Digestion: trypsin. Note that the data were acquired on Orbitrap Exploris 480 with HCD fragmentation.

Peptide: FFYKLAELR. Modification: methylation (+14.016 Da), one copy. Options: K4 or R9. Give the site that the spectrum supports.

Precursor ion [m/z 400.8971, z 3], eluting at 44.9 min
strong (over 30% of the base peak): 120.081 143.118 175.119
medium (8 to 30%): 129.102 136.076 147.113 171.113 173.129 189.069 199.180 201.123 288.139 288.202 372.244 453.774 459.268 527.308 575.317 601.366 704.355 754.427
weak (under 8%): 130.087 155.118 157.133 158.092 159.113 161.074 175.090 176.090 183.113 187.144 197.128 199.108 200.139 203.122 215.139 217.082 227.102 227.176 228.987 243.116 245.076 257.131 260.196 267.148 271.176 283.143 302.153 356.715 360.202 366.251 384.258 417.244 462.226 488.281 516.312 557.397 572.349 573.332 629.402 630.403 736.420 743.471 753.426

Ion evidence (y1 at 175.119, y2 at 288.202 and y5 at 601.366) fits K4, not R9. The site of modification is K4; the peptide is FFYK(+14.02)LAELR.

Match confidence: 90%
Fragment matches:
120.081,imm(F)
136.076,imm(Y)
158.092,y1-NH3
175.119,y1
267.148,a2
271.176,y2-NH3
288.202,y2
372.244,y6²⁺
417.244,y3
453.774,y7²⁺
488.281,y4
527.308,y8²⁺
601.366,y5
743.471,y6